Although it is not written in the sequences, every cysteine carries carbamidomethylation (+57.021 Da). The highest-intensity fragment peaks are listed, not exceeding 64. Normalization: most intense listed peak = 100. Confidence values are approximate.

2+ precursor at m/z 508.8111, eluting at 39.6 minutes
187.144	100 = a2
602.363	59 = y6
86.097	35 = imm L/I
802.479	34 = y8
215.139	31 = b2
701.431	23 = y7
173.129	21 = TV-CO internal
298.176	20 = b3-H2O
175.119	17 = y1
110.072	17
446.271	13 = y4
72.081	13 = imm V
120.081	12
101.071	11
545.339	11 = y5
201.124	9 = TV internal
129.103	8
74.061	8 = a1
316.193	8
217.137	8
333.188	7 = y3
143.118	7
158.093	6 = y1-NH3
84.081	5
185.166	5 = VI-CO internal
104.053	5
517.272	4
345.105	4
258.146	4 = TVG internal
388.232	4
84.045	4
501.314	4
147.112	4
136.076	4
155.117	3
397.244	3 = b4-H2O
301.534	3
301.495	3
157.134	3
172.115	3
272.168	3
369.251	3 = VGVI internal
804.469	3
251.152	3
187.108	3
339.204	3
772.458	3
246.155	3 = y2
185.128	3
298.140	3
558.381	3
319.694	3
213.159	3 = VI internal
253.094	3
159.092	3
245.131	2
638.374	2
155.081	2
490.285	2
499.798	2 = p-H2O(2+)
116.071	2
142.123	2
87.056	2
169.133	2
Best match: TLTVGVISAR (prob. 99%)
Modified residues: none
Chemical formula: C44H81N13O14
Error: +5.0 ppm
Protein match: Geranylgeranyl reductase family protein (OGH68_04190, A0ABY6I3Z7)
Protein positions: 229-238
Taxon: Streptomyces peucetius
Observed mass: 1015.608 Da
Residues whose order the peaks leave open: T1-L2

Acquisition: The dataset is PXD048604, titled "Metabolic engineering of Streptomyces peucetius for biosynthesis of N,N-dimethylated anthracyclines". The biological source of the sample is Streptomyces peucetius subsp. caesius. The protease used was trypsin. Recorded with HCD fragmentation (instrument: Q Exactive HF).